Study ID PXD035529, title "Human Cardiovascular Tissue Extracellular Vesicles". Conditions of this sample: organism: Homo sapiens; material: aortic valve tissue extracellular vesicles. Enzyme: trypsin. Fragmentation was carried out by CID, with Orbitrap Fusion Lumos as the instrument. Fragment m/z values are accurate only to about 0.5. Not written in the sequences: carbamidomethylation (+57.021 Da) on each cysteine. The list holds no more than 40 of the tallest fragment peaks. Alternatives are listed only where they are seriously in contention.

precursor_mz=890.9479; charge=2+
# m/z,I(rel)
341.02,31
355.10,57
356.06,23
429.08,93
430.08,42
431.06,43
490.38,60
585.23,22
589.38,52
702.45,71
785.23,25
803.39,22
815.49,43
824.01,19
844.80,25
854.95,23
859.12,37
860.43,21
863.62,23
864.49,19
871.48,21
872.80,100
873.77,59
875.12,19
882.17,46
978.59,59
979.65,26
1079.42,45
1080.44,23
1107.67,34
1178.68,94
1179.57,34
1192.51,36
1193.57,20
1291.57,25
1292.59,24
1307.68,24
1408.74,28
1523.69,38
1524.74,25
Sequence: TGVDTEAEYIIVDLDK
Probability correct: 99%
Theoretical neutral mass: 1779.8778 Da
Explained intensity: 61%
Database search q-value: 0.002
Protein: Phage major tail protein, TP901-1 family (NCTC503_02179, A0A4U9RSA4)
Location: 84-99
Organism: Hathewaya histolytica
Measured neutral mass: 1779.881 Da
Fragment ions: 490.38 -> y4, 589.38 -> y5, 702.45 -> y6, 815.49 -> y7, 978.59 -> y8, 1107.67 -> y9, 1178.68 -> y10, 1307.68 -> y11, 1408.74 -> y12, 1523.69 -> y13, 803.39 -> b8, 1079.42 -> b10, 1192.51 -> b11, 1291.57 -> b12, 355.10 -> b4-H2O, 585.23 -> b6-H2O, 785.23 -> b8-H2O, 882.17 -> p-H2O++, 979.65 -> y8 M+1, 1080.44 -> b10 M+1, 1179.57 -> y10 M+1, 1193.57 -> b11 M+1, 1292.59 -> b12 M+1, 1524.74 -> y13 M+1